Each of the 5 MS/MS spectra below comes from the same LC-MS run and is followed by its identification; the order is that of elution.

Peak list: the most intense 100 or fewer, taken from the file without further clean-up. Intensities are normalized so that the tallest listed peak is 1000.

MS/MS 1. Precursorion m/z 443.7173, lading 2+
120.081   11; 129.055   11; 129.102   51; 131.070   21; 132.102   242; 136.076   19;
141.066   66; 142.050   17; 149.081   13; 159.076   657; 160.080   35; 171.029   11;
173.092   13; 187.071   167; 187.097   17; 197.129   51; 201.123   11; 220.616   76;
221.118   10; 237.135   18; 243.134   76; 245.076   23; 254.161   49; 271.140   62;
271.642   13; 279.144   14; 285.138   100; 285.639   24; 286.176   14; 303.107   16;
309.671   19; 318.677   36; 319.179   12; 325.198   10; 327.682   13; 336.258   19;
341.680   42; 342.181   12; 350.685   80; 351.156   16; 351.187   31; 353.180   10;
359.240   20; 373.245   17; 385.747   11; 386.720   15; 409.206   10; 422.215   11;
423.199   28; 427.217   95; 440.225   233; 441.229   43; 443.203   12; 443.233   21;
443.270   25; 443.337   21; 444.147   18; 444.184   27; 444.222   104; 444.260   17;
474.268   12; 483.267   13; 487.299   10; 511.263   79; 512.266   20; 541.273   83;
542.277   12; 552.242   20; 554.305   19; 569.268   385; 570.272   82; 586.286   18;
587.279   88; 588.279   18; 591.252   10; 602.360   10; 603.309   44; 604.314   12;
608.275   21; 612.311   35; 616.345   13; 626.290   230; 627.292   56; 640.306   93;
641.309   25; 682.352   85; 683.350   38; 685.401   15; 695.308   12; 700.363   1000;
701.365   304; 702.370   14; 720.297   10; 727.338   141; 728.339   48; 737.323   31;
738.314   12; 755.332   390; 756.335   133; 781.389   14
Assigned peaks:
ion	m/z
y1 +I	132.102
y5	603.309
y6 +P	700.363
y6(2+)	350.685
b2 +DA	187.071
b4 +PR	440.225
b4(2+)	220.616
b5 +A	511.263
b6 +D	626.290
b7 +E	755.332
y2-H2O	243.134
y5-NH3	586.286
y6-H2O	682.352
y6-H2O(2+)	341.680
b4-H2O	422.215
b4-NH3	423.199
b6-H2O	608.275
b7-H2O	737.323
a2	159.076
a5	483.267
a7	727.338
internal DE	245.076
internal PR	254.161
internal APR	325.198
internal PRADE	569.268
a2+i	160.080
b4(2+)+i	221.118
y6-H2O(2+)+i	342.181
y6(2+)+i	351.187
b4+i	441.229
b5+i	512.266
internal PRADE+i	570.272
y5+i	604.314
b6+i	627.292
y6-H2O+i	683.350
y6+i	701.365
y6+2i	702.370
a7+i	728.339
b7+i	756.335
Match: DAPRADEI
Posterior probability: 0.90
PTMs: none
Formula: C36H59N11O15
Mass error: +0.9 ppm
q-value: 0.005
Protein match: ESF1 homolog (ESF1, Q9H501)

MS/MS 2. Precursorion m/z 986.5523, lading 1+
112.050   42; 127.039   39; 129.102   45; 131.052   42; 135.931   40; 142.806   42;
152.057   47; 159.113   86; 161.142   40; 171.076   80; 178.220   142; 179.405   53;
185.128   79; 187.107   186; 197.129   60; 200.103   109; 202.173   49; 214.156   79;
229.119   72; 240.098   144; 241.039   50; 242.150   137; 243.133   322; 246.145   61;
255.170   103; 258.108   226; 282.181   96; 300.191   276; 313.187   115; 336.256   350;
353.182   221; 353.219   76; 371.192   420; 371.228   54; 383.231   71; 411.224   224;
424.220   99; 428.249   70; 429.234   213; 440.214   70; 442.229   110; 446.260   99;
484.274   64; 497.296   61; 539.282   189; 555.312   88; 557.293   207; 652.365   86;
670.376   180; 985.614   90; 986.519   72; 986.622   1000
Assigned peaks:
ion	m/z
y2 +QV	246.145
b2 +SV	187.107
b3 +I	300.191
b4 +E	429.234
b5 +Q	557.293
b6 +L	670.376
b4-H2O	411.224
b5-H2O	539.282
b6-H2O	652.365
a2	159.113
internal QLA	313.187
internal IEQ-H2O	353.182
internal IEQ	371.192
internal EQLA	442.229
internal IEQL	484.274
Match: SVIEQLAQV
Posterior probability: 0.95
PTMs: none
Formula: C43H75N11O15
Mass error: +0.6 ppm
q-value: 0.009
Protein match: Acyloxyacyl hydrolase (AOAH, P28039)

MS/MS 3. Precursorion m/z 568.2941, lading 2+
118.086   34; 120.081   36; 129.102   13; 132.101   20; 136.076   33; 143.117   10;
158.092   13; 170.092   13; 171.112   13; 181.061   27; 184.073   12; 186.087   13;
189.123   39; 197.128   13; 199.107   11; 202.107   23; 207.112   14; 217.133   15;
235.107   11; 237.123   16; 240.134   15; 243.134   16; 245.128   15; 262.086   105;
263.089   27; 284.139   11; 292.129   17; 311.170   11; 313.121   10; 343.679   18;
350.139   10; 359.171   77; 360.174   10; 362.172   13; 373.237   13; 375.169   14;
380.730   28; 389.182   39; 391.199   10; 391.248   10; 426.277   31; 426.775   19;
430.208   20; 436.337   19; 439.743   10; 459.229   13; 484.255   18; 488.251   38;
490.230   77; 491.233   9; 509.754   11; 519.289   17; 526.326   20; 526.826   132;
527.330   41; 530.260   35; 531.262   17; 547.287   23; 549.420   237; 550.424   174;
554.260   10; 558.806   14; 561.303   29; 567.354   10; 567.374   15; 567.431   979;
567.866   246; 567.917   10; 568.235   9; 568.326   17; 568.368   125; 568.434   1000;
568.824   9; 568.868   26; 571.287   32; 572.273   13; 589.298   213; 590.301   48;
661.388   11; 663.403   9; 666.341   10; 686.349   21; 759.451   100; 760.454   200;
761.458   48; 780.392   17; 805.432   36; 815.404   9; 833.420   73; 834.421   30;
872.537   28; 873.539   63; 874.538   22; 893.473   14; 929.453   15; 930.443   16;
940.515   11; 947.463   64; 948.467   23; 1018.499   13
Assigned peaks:
ion	m/z
y1 +V	118.086
y2 +A	189.123
y5 +PFN	547.287
b2 +TP	199.107
b3 +Y	362.172
b4 +Q	490.230
b5 +V	589.298
b6 +P	686.349
b7 +F	833.420
b8 +N	947.463
b9 +A	1018.499
y5-NH3	530.260
b5-H2O	571.287
b5-NH3	572.273
b7-H2O	815.404
b8-H2O	929.453
b8-NH3	930.443
a2	171.112
a5	561.303
internal PFN	359.171
internal PYQ	389.182
internal YQV	391.199
internal PFNA	430.208
internal PYQV	488.251
imm(F)	120.081
imm(Y)	136.076
internal PFN+i	360.174
b4+i	491.233
y5-NH3+i	531.262
b5+i	590.301
b7+i	834.421
b8+i	948.467
Match: TPYQVPFNAV
Posterior probability: 0.98
PTMs: none
Formula: C54H78N12O15
Mass error: +2.4 ppm
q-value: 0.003
Protein match: Polynucleotide 5'-hydroxyl-kinase NOL9 (NOL9, Q5SY16)

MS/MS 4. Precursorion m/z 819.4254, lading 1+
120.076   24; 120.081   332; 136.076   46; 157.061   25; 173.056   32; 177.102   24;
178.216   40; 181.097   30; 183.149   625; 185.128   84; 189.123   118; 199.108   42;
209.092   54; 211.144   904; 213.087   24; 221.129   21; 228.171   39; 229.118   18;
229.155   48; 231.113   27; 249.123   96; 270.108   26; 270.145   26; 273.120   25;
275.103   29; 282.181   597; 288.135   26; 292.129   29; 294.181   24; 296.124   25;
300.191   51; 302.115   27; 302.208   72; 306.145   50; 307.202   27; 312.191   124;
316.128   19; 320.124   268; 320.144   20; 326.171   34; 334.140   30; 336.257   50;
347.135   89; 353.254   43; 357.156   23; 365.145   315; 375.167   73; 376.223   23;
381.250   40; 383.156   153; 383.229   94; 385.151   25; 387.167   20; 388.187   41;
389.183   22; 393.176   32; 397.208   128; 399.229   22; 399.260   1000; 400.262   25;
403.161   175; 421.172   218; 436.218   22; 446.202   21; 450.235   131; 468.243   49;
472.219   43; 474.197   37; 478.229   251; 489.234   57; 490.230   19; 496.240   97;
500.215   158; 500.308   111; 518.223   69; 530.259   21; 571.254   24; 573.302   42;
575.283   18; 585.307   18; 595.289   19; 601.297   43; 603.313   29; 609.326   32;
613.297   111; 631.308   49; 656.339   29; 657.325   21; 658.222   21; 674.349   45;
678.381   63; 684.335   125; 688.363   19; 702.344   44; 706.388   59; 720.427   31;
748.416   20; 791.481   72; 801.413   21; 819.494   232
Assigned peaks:
ion	m/z
y2 +AV	189.123
y3 +L	302.208
y4 +P	399.260
y5 +T	500.308
b2 +DG	173.056
b3 +F	320.124
b4 +T	421.172
b5 +P	518.223
b6 +L	631.308
b7 +A	702.344
y4-H2O	381.250
b4-H2O	403.161
b5-H2O	500.215
b6-H2O	613.297
b7-H2O	684.335
a3	292.129
a4	393.176
a5	490.230
a6	603.313
a7	674.349
precursor-H2O	801.413
internal PLA	282.181
internal GFT-H2O	288.135
internal TPL-H2O	294.181
internal GFT	306.145
internal TPL	312.191
internal TPLA	383.229
imm(F)	120.081
y4+i	400.262
Match: DGFTPLAV
Posterior probability: 0.95
PTMs: none
Formula: C38H58N8O12
Mass error: +0.9 ppm
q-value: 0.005

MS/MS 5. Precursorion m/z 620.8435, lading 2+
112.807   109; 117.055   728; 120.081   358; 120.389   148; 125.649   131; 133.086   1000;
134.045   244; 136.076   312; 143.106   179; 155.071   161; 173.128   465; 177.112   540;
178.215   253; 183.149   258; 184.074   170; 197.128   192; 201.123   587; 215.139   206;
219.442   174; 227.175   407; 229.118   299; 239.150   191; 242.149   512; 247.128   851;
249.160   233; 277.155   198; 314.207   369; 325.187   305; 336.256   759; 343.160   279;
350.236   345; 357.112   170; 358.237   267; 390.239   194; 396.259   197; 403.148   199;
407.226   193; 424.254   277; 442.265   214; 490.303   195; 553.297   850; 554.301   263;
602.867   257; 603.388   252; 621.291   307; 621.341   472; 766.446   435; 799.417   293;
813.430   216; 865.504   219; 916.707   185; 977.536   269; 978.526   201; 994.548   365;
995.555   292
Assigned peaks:
ion	m/z
y1 +D	134.045
y2 +I	247.128
y7	799.417
b2 +SL	201.123
b3 +L	314.207
b4 +Q	442.265
b7 +PLN	766.446
b9 +VE	994.548
y2-H2O	229.118
b4-H2O	424.254
b9-NH3	977.536
a2	173.128
internal PLN	325.187
internal NVE	343.160
internal PLNVE	553.297
internal PLNVE+i	554.301
b9+i	995.555
Match: SLLQPLNVEID
Posterior probability: 0.98
PTMs: none
Formula: C55H93N13O19
Mass error: +1.1 ppm
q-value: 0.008

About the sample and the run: Taxon: Homo sapiens. Sample details: extract: HLA-I bound peptides (immunoprecipitation). No digest: the peptides were measured without adding a protease. The measurements used Orbitrap Fusion Lumos as the mass spectrometer and HCD for fragmentation.